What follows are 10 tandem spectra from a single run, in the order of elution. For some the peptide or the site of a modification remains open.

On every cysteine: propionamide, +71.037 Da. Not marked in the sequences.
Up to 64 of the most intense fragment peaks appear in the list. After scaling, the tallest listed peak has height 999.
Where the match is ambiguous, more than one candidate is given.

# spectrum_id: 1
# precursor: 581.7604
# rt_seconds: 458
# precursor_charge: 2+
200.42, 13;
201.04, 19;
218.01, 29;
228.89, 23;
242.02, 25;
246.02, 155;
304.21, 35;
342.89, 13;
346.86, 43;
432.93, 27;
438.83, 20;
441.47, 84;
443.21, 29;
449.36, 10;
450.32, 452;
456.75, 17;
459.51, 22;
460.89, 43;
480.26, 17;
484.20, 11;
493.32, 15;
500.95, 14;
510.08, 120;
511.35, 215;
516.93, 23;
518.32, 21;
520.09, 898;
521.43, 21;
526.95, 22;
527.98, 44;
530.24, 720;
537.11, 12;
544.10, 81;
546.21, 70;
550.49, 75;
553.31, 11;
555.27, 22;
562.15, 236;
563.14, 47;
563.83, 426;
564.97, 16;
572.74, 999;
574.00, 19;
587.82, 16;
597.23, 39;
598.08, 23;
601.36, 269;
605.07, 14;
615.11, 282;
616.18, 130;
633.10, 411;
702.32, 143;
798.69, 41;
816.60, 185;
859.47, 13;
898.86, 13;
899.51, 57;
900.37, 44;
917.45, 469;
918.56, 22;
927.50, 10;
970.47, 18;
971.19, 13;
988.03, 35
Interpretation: ACTNTAPEER [0.99]
Error: -1.9 ppm
Protein match: Adenylyl-sulfate reductase subunit alpha (aprA, A0ABQ0E4A1)
Residues: 392-401
Species: Desulfovibrio falkowii
Assignments: 218.01 a2, 246.02 b2, 304.21 y2, 443.21 b4-H2O, 450.32 y8-H2O^2+, 530.24 y4, 544.10 b5-H2O, 546.21 y9^2+, 562.15 b5, 563.14 b5 iso1, 572.74 prec-H2O^2+, 601.36 y5, 615.11 b6-H2O, 633.10 b6, 702.32 y6, 816.60 y7, 899.51 y8-H2O, 917.45 y8, 918.56 y8 iso1

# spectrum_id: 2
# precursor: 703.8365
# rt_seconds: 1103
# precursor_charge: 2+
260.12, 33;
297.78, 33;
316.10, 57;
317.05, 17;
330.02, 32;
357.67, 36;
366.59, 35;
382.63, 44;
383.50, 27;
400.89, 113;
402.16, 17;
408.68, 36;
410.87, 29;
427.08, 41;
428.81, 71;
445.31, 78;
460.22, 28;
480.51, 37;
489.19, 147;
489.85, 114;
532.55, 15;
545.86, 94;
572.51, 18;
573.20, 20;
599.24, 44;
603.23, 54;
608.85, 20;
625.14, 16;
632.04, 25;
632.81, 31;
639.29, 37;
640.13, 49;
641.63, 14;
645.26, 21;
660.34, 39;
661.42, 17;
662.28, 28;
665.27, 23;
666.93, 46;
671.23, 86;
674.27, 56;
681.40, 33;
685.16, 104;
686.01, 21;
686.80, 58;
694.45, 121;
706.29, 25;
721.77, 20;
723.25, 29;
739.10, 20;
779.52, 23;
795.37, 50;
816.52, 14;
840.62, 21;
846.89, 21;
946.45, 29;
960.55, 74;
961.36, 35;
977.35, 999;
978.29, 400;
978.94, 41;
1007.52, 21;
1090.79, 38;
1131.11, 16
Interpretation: EADIPTM(ox)TANAQK isolated at M+1 [0.99]
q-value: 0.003
Protein match: Iron-containing alcohol dehydrogenase (Defa_02480, A0ABQ0E565)
Residues: 363-375
Species: Desulfovibrio falkowii
Assignments: 316.10 b3, 460.22 y4, 489.19 y9^2+, 545.86 y10^2+, 599.24 a6, 694.45 prec-H2O^2+, 946.45 b9, 977.35 y9, 978.29 y9 iso1

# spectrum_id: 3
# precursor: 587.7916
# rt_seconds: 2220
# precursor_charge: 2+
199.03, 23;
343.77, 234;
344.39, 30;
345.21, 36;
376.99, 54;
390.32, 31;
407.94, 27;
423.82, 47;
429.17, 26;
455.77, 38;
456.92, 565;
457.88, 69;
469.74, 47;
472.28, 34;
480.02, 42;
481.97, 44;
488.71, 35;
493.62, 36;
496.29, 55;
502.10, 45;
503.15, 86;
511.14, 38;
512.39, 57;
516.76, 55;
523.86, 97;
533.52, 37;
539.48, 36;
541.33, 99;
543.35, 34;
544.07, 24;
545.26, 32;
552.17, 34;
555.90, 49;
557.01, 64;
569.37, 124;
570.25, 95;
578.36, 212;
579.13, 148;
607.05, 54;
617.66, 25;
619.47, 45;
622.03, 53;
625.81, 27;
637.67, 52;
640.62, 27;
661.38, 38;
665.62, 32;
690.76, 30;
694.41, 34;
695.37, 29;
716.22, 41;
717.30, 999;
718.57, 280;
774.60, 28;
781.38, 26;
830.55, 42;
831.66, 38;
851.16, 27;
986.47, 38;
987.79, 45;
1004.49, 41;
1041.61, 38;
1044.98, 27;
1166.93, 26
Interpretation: DDLLPGTSGGNK isolated at M+1 [0.40] / anything else [0.60]
Assignments: 343.77 b3, 456.92 b4, 457.88 b4 iso1, 578.36 prec-H2O^2+, 717.30 y8

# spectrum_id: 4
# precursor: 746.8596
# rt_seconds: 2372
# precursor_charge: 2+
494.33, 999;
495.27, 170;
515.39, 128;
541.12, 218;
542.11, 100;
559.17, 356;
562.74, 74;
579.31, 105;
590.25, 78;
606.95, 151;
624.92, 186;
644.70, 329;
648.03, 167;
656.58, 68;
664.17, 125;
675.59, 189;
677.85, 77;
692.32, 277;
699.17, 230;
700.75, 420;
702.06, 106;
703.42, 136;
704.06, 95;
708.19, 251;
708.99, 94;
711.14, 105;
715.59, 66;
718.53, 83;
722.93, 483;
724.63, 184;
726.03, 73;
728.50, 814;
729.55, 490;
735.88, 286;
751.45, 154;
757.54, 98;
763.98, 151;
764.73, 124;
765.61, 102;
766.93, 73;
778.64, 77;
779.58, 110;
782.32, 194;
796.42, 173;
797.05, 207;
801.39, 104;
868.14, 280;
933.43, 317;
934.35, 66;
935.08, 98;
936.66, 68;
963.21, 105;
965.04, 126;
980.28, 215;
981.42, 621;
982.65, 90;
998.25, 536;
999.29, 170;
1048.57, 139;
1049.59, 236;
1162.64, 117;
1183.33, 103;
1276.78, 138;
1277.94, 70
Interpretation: TNNNDPTQIPSYK isolated at M+1 [0.99]
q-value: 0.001
Protein match: (Fe-S)-binding protein (Defa_16920, A0ABQ0E916)
Residues: 77-89
Species: Desulfovibrio falkowii
Assignments: 494.33 y4, 495.27 y4 iso1, 541.12 b5-H2O, 559.17 b5, 590.25 y5-NH3, 933.43 y8, 934.35 y8 iso1, 981.42 b9-NH3, 998.25 b9, 999.29 b9 iso1, 1048.57 y9, 1162.64 y10, 1276.78 y11, 1277.94 y11 iso1

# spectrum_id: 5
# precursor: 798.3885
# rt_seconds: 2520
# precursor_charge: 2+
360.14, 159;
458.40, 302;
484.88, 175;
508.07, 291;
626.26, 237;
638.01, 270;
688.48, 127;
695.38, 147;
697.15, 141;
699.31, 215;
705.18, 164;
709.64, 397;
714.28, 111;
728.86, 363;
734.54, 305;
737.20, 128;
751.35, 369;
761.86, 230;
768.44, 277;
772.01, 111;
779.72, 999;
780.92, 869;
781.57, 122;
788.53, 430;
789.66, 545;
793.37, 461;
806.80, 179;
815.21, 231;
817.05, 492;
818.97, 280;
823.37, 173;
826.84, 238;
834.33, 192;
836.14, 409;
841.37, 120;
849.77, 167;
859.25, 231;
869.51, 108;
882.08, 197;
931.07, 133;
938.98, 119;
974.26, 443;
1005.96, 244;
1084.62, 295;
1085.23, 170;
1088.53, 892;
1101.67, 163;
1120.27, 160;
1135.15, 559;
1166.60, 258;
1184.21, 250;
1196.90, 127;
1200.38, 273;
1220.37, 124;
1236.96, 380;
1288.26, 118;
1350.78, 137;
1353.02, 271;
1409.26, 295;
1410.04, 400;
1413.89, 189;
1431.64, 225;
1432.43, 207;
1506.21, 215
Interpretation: GQ(deam)GTYNDNGTEVLVK [0.65] / GQGTYNDNGTEVLVK isolated at M+1 [0.25]
Deamidation and a 13C precursor both add about 1 Da.
Protein match: Cupin domain-containing protein (Defa_25170, A0ABQ0EBG0)
Residues: 68-82
Species: Desulfovibrio falkowii
Assignments for the leading candidate: 458.40 y4, 508.07 b5, 626.26 y11^2+, 688.48 y6, 737.20 b7, 789.66 prec-H2O^2+, 834.33 b8-NH3, 841.37 y8-H2O, 859.25 y8, 974.26 y9, 1088.53 y10, 1120.27 b11-H2O, 1220.37 b12-NH3, 1431.64 b14-H2O

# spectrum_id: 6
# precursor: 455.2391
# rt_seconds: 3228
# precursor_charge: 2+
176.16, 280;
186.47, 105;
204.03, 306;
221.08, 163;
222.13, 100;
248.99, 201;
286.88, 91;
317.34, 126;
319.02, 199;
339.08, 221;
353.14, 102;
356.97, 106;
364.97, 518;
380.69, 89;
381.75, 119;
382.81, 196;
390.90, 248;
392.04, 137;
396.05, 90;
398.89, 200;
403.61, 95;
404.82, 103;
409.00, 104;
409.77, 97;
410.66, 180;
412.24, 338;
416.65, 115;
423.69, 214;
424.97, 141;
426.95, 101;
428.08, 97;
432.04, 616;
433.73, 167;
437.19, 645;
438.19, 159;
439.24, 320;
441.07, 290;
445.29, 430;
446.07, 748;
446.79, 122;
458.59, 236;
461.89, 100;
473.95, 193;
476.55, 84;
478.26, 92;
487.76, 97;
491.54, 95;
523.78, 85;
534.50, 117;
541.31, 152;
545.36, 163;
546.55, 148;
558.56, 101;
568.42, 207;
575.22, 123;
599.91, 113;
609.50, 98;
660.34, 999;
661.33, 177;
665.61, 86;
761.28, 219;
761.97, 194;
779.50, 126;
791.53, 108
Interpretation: FTDIIDGK isolated at M+1 [0.99]
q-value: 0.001
Protein match: DNA-directed RNA polymerase subunit beta' (rpoC, A0ABQ0E626)
Residues: 1034-1041
Species: Desulfovibrio falkowii
Assignments: 204.03 y2, 221.08 a2, 248.99 b2, 319.02 y3, 432.04 y4, 446.07 prec-H2O^2+, 545.36 y5, 660.34 y6, 661.33 y6 iso1, 761.28 y7

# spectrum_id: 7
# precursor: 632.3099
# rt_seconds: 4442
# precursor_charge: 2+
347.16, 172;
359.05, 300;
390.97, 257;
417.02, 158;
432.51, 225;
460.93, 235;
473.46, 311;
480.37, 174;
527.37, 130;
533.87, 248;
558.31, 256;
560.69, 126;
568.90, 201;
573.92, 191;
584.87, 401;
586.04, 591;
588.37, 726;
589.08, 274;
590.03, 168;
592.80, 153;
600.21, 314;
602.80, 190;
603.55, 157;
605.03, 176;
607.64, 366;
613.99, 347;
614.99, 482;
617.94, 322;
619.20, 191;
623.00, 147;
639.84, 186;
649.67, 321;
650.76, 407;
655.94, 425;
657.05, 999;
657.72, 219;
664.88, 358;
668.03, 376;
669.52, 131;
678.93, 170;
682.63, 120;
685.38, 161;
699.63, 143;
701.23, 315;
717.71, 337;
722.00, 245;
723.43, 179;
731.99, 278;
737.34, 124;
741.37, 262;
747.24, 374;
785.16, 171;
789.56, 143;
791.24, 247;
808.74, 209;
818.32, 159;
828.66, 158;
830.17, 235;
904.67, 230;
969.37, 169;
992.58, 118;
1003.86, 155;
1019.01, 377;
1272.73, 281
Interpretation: none found

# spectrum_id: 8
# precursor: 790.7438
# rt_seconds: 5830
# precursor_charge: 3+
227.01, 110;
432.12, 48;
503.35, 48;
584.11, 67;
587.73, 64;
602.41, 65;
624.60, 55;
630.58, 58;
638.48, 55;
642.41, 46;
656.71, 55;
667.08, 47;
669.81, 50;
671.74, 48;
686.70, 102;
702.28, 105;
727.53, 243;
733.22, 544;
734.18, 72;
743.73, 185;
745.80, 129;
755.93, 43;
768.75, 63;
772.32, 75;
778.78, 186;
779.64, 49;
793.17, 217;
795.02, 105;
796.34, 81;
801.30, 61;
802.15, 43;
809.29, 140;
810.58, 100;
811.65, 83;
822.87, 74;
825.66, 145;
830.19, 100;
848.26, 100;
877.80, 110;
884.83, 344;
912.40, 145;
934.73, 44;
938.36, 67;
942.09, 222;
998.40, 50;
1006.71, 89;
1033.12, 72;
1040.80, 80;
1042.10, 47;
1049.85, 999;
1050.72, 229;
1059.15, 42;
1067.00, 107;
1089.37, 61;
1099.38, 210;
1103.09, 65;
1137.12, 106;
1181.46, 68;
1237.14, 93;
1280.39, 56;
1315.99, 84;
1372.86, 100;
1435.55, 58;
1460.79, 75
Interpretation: TAVSQDPN(deam)AIGYVGIGHLDNSIK [0.50] / TAVSQDPNAIGYVGIGHLDNSIK isolated at M+1 [0.40]
Deamidation and a 13C precursor both add about 1 Da.
Protein match: Phosphate-binding protein (Defa_17540, A0ABQ0E9G3)
Residues: 192-214
Species: Desulfovibrio falkowii
Assignments for the leading candidate: 602.41 b6, 686.70 y13^2+, 733.22 y21^3+, 743.73 y14^2+, 778.78 y15^2+, 796.34 b8-H2O, 809.29 y7-NH3, 884.83 y17^2+, 998.40 b10, 1006.71 y19^2+, 1049.85 y20^2+, 1099.38 y21^2+, 1372.86 y13

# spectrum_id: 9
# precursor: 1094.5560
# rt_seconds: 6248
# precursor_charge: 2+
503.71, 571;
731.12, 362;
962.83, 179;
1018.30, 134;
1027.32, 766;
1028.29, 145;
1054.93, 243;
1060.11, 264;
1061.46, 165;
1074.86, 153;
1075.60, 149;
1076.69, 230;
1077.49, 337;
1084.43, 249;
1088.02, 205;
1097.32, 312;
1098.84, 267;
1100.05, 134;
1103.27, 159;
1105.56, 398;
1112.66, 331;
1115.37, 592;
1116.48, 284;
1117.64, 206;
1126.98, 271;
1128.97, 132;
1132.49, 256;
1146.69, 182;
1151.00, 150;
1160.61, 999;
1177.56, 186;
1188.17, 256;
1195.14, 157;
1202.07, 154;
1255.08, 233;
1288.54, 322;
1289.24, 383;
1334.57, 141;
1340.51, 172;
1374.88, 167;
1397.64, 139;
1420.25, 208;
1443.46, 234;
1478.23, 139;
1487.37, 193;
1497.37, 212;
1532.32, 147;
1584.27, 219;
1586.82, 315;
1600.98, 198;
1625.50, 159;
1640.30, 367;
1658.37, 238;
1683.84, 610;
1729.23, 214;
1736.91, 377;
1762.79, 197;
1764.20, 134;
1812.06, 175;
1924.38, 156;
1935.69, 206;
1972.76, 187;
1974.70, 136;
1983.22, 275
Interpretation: GMDVTPVAQGAPTPETEFVLK isolated at M+1 [0.55] / anything else [0.45]
Assignments: 1027.32 b11, 1028.29 b11 iso1, 1160.61 y10, 1288.54 y12, 1586.82 y15, 1683.84 y16

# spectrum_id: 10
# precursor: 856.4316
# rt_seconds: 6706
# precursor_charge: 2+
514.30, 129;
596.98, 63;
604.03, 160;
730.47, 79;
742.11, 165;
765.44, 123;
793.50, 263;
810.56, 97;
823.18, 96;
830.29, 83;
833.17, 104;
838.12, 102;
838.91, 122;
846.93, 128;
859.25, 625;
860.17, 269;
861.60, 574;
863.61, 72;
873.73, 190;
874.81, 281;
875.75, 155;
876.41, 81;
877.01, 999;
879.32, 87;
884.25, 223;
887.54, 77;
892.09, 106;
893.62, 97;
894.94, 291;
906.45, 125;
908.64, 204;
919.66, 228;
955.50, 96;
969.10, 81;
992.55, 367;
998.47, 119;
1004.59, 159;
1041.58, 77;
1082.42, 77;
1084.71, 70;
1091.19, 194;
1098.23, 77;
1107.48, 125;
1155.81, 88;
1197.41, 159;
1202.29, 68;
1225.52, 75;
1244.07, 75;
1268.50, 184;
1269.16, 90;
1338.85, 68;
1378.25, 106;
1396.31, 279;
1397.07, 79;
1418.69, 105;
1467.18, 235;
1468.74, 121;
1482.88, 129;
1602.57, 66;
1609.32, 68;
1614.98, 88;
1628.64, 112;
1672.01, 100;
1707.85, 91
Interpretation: DLYLVDYSDLAQAPK isolated at M+1 [0.99]
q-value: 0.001
Protein match: inorganic diphosphatase (Defa_15280, A0ABQ0E8F7)
Residues: 67-81
Species: Desulfovibrio falkowii
Assignments: 514.30 y5, 604.03 b5 or y11^2+, 742.11 y7 or y13^2+, 846.93 prec-H2O^2+, 992.55 y9, 1107.48 y10, 1197.41 b10, 1268.50 b11, 1482.88 y13

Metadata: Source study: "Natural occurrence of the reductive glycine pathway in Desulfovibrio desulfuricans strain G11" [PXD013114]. Sample organism: Desulfovibrio falkowii. Cell pellets sonicated; 10 µg protein on C18 Empore stage-tip, DTT reduction, alkylation, on-tip trypsin digestion; nanoLC (Magic C18AQ) with LTQ-Orbitrap XL, label-free. Sample conditions: strain: G11 (DSM 7057); material: cells; medium: heterotrophic (acetate/H2/CO2/sulphate); time: late exponential phase. Cleavage enzyme: trypsin. Peptides were fragmented with CID. Low-resolution MS/MS; allow 0.5 m/z on fragment masses.